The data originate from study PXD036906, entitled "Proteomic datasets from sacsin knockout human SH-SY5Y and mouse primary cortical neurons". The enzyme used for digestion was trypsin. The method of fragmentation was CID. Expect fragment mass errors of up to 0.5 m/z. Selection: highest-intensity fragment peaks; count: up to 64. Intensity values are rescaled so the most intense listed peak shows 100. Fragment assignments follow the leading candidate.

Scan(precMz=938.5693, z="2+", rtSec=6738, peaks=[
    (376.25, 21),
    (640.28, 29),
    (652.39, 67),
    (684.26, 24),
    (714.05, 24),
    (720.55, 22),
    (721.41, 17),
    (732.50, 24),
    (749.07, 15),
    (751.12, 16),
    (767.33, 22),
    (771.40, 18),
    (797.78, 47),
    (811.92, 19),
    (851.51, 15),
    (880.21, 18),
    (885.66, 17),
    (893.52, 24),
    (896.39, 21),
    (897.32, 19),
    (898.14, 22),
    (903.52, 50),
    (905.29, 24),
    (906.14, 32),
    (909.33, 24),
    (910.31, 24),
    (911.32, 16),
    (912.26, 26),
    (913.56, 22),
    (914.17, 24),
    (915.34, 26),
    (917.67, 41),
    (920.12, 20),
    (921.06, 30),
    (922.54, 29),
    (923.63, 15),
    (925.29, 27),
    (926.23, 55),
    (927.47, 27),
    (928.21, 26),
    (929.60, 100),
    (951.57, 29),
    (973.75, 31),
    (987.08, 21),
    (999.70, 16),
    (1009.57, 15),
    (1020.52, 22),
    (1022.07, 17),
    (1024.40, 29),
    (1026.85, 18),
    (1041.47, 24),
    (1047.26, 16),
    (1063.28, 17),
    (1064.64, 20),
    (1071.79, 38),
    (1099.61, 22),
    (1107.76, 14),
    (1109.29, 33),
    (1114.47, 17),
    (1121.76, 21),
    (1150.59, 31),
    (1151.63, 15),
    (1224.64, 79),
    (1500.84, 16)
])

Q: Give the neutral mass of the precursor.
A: 1875.124 Da, where the mass equals 2 times (m/z − 1.00728).

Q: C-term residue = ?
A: Lysine, written K.

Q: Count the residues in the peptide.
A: Number of residues: 12.

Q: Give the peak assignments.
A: y1 +K[TMT6plex] (376.25); y3 +YL (652.39); y4 +D (767.33); y6 +AL (951.57); y7 +I (1064.64); b4 (684.26); b9 (1224.64); b11 +YL (1500.84); parent-H2O++ (929.60)

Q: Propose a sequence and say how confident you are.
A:
1) [TMT6plex]-LQNVQIALDYLK[TMT6plex]	almost certain, 99%

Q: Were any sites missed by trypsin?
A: Count: 0.

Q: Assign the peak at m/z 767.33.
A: The peak at m/z 767.33 belongs to y4, i.e. the last 4 residues (DYLK), charge 1+.

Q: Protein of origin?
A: Dystonin (Dst, Q91ZU6), residues 93 to 104.